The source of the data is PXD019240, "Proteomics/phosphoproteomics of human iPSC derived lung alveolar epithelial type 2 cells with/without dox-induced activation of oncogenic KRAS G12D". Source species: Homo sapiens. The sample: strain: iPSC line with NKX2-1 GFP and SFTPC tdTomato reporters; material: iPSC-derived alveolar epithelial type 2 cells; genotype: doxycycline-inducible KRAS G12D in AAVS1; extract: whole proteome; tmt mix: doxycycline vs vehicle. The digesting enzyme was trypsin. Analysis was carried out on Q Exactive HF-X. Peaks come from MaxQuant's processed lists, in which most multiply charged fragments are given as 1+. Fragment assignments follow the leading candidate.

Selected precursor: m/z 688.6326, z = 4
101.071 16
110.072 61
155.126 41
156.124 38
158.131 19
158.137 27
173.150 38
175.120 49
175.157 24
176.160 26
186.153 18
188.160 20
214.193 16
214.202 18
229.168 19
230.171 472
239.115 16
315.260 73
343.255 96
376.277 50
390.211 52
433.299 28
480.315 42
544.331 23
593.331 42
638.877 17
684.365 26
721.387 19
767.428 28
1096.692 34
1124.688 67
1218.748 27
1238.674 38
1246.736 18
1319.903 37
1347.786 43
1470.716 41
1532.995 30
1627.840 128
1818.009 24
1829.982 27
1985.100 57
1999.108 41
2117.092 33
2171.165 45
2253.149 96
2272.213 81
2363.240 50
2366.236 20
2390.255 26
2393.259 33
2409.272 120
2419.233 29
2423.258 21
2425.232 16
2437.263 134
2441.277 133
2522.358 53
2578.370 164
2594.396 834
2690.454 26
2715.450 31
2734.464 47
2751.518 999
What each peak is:
376.277 y1 +K[TMT6plex]
433.299 y2 +G
593.331 y3 +C[Carbamidomethyl]
721.387 y4 +Q
1238.674 y6 +C[Carbamidomethyl]K[TMT6plex]
684.365 y7++ +E
1627.840 y9 +PY
1985.100 y10 +K[TMT6plex]
2171.165 y12 +GE
2272.213 y13 +T
2409.272 y14 +H
343.255 b1 +[TMT6plex]-I
480.315 b2 +H
767.428 b5 +TGE
1124.688 b6 +K[TMT6plex]
315.260 a1
1096.692 a6
2751.518 parent
101.071 imm(Q)
110.072 imm(H)
230.171 intact tag
Peptide call: [TMT6plex]-IHTGEK[TMT6plex]PYEC[Carbamidomethyl]K[TMT6plex]QC[Carbamidomethyl]GK[TMT6plex] (prob. 0.65) or [TMT6plex]-LHTGEK[TMT6plex]PYEC[Carbamidomethyl]K[TMT6plex]QC[Carbamidomethyl]GK[TMT6plex] (prob. 0.35)
The sequence fits with Ile and with Leu.